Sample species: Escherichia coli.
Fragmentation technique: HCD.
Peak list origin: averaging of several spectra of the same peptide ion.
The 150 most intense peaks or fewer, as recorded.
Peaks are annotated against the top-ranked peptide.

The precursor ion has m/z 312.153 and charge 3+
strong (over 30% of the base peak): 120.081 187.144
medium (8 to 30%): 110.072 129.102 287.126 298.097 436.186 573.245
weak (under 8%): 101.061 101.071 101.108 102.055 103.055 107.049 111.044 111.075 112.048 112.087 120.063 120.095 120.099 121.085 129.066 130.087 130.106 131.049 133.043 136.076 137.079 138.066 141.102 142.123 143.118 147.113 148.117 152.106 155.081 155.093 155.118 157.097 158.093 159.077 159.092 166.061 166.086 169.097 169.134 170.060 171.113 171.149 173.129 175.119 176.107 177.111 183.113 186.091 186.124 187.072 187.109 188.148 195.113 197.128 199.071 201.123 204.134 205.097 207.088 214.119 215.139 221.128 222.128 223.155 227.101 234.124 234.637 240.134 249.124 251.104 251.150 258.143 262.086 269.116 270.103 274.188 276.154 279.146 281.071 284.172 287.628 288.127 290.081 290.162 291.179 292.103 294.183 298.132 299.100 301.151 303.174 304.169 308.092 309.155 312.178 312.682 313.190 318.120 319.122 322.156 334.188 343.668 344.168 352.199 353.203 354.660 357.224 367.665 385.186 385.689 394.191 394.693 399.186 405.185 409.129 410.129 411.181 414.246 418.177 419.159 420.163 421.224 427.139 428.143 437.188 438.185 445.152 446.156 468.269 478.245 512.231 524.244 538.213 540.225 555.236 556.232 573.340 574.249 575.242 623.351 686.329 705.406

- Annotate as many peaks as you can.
  147.113 y1; 276.154 y2; 436.186 y3; 573.245 y4; 287.126 y4^2+; 686.329 y5; 343.668 y5^2+; 394.191 y6^2+; 249.124 b2; 129.102 y1-H2O; 130.087 y1-NH3; 258.143 y2-H2O; 418.177 y3-H2O; 419.159 y3-NH3; 555.236 y4-H2O; 385.186 y6-H2O^2+; 221.128 a2; 187.144 int(TI-CO); 197.128 int(TI-H2O); 215.139 int(TI); 223.155 int(IH-CO); 251.150 int(IH); 262.086 int(C(cam)E-CO); 270.103 int(HC(cam)-CO); 290.081 int(C(cam)E); 298.097 int(HC(cam)); 334.188 int(TIH-H2O); 352.199 int(TIH); 409.129 int(HC(cam)E-H2O); 411.181 int(IHC(cam)); 427.139 int(HC(cam)E); 512.231 int(TIHC(cam)); 540.225 int(IHC(cam)E); 101.108 imm(K); 102.055 imm(E); 110.072 imm(H); 120.081 imm(F); 133.043 imm(C(cam)); 111.075 imm(H) isotope; 121.085 imm(F) isotope; 130.106 y1-H2O isotope; 148.117 y1 isotope; 188.148 int(TI-CO) isotope; 222.128 a2 isotope; 287.628 y4^2+ isotope; 288.127 y4^2+ 2nd isotope; 299.100 int(HC(cam)) isotope; 344.168 y5^2+ isotope; 353.203 int(TIH) isotope; 385.689 y6-H2O^2+ isotope; 394.693 y6^2+ isotope; 410.129 int(HC(cam)E-H2O) isotope; 420.163 y3-NH3 isotope; 428.143 int(HC(cam)E) isotope; 437.188 y3 isotope; 438.185 y3 2nd isotope; 556.232 y4-H2O isotope; 574.249 y4 isotope

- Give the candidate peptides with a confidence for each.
  FTIHC(cam)EK (prob. 99%)

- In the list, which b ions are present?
  b2.